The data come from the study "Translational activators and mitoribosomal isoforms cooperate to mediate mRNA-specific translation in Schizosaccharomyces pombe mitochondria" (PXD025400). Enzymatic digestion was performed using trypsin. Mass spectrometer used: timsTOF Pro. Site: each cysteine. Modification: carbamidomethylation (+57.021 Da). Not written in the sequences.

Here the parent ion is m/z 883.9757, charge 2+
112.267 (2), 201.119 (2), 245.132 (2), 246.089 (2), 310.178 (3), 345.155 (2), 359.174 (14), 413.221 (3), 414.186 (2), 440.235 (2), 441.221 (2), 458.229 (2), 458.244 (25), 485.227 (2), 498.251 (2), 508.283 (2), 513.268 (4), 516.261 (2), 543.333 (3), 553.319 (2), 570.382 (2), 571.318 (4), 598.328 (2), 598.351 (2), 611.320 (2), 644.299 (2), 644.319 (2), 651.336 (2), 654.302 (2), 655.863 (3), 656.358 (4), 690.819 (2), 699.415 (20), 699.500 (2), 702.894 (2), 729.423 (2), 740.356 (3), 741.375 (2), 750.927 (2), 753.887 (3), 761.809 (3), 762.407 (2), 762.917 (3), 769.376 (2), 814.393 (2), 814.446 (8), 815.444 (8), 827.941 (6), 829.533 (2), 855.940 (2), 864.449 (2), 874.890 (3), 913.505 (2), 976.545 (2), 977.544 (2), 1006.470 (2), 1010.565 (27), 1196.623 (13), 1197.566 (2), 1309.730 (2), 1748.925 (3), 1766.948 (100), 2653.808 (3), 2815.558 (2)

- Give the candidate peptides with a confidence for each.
  IMNVIGEPVDERGPIK
Chance of being right: 0.99

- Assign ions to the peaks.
  b2 at 245.13, b3 at 359.17, b4-H2O at 440.24, b4-NH3 at 441.22, b4 at 458.24, a5 at 543.33, b5-H2O at 553.32, y5 at 570.38, b5 at 571.32, b6-NH3 at 611.32, y6 at 699.42, b7-NH3 at 740.36, y7 at 814.45, y7 13C at 815.44, y8 at 913.51, y9 at 1010.57, y11 at 1196.62, b11 at 1197.57, y12 at 1309.73, prec at 1766.95